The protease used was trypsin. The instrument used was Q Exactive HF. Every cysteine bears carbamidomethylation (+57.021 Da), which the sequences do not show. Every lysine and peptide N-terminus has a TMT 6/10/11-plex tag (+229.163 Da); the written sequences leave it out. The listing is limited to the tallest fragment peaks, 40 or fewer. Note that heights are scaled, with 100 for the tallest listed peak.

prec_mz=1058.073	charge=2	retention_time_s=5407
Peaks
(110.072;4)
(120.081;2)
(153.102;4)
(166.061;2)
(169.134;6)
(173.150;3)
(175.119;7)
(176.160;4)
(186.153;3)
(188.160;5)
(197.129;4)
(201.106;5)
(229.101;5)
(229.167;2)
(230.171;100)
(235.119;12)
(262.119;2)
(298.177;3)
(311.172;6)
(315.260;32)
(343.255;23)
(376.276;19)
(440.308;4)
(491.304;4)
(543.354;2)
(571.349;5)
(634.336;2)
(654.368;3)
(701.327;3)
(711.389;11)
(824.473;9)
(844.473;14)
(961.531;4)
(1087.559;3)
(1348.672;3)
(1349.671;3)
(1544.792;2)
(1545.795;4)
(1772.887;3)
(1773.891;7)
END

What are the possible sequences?
IPMPVNFNEPLSMLQR - confident

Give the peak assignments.
| m/z | ion |
|---|---|
| 120.081 | immonium F |
| 175.119 | y1 |
| 230.171 | intact tag |
| 298.177 | PLS internal |
| 311.172 | PVN internal |
| 315.260 | a1 |
| 343.255 | b1 |
| 440.308 | b2 |
| 543.354 | a3 |
| 571.349 | b3 |
| 634.336 | y5 |
| 701.327 | PVNFNE internal |
| 844.473 | y7 |
| 1087.559 | y9 |
| 1348.672 | y11 |
| 1349.671 | y11 isotope |
| 1544.792 | y13 |
| 1545.795 | y13 isotope |
| 1772.887 | y15 |